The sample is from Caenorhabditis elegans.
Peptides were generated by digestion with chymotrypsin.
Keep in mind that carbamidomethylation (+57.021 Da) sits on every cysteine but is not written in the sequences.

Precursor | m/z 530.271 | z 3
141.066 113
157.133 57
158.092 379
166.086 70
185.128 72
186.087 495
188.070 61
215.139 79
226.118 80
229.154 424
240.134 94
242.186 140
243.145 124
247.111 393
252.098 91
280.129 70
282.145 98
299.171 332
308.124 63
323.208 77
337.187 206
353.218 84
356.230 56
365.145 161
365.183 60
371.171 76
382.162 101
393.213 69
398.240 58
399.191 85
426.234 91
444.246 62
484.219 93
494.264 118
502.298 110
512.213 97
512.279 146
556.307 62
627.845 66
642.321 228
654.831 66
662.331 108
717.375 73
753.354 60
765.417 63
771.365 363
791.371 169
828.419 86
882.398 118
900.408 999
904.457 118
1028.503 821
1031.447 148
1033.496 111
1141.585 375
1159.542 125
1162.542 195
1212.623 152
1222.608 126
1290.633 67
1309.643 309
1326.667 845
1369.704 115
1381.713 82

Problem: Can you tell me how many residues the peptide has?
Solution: 13 residues.

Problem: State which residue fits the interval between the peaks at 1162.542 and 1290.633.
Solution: Gap: 128.091 | Match: lysine (K) | Residue mass: 128.095

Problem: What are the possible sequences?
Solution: NALKEELERQDML [almost certain, 99%]

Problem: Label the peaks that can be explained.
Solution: b11 at 1326.667, b2 at 186.087, a2 at 158.092, b3 at 299.171, b11-17 at 1309.643, y9 at 1162.542, y6 at 791.371, y7 at 904.457, y8 at 1033.496, y5 at 662.331, b3-17 at 282.145, y10 at 1290.633, b11-18^2 at 654.831, b5 at 556.307

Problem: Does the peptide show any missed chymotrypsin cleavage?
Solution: Missed after L3 and L7; count 2.

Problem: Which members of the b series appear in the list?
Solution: b2, b3, b5 and b11.

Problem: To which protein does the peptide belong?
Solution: Large ribosomal subunit protein bL19m (mrpl-19, Q95Y83), residues 62 to 74.

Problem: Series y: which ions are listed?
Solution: y5, y6, y7, y8, y9 and y10.